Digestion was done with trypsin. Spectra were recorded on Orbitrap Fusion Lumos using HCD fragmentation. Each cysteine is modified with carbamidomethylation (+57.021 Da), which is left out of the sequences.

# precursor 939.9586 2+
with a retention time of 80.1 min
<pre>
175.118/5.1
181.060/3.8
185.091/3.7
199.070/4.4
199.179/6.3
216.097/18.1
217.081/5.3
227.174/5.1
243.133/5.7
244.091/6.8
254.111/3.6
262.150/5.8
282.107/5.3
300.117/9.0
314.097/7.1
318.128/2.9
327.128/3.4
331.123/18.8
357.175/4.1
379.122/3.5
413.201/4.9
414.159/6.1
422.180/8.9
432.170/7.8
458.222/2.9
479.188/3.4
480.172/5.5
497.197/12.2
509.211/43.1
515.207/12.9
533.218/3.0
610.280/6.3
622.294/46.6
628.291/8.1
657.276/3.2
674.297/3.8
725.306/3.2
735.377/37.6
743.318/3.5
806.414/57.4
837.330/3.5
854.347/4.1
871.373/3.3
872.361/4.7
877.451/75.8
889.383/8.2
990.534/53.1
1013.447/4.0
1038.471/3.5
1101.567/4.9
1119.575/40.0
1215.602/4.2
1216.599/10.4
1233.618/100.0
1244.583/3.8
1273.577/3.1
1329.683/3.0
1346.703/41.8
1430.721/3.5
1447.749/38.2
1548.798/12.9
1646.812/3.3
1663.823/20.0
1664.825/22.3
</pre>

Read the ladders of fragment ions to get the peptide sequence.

The precursor at m/z 939.9586 with charge 2+ has a neutral mass of 1877.903 Da.

From a start of water plus a proton (19.018), the y ions read from the C-terminal end:
y1 175.118: +156.100 = R
y2 262.150: +87.032 = S
y3 422.180: +160.030 = C(+57.02)
y4 509.211: +87.031 = S
y5 622.294: +113.083 = L/I
y6 735.377: +113.083 = L/I
y7 806.414: +71.037 = A
y8 877.451: +71.037 = A
y9 990.534: +113.083 = L/I
y10 1119.575: +129.041 = E
y11 1233.618: +114.043 = N
y12 1346.703: +113.085 = L/I
y13 1447.749: +101.046 = T
y14 1548.798: +101.049 = T
y15 1663.823: +115.025 = D
Last y ion to MH+: 215.09 = a gap that may be N + T, or Q + S (this step gives no order)

Start at 1.007 (a proton) and follow the b series from the N-terminus:
b2 216.097: +215.090 = a gap that may be N + T, or Q + S (this step gives no order)
b3 331.123: +115.026 = D
b4 432.170: +101.047 = T
b5 533.218: +101.048 = T
b ion 889.383: +356.165 = a stretch of undetermined residues

Partial sequence: (215.090 Da)DTTLNELAALLSCSR. I and L are not distinguished.

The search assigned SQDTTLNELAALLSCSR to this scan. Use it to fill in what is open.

215.090 Da is SQ, whose residues add up to 215.091.
Whole peptide: calculated 1877.915 Da, measured 1877.903.

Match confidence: almost certain, 99%
Fragment assignments: 175.118 = y1; 262.150 = y2; 422.180 = y3; 509.211 = y4; 622.294 = y5; 735.377 = y6; 806.414 = y7; 877.451 = y8; 990.534 = y9; 1119.575 = y10; 1233.618 = y11; 1346.703 = y12; 1447.749 = y13; 1548.798 = y14; 1663.823 = y15; 216.097 = b2; 331.123 = b3; 432.170 = b4; 533.218 = b5; 889.383 = b8; 1101.567 = y10-H2O; 1215.602 = y11-H2O; 1216.599 = y11-NH3; 1329.683 = y12-NH3; 1430.721 = y13-NH3; 199.070 = b2-NH3; 314.097 = b3-NH3; 414.159 = b4-H2O; 515.207 = b5-H2O; 628.291 = b6-H2O; 743.318 = b7-NH3; 871.373 = b8-H2O; 872.361 = b8-NH3; 199.179 = internal LL-CO; 217.081 = internal DT; 227.174 = internal LL; 243.133 = internal EL; 244.091 = internal QD; 300.117 = internal DTT-H2O; 318.128 = internal DTT; 357.175 = internal LNE; 458.222 = internal TLNE; 1664.825 = y15 isotope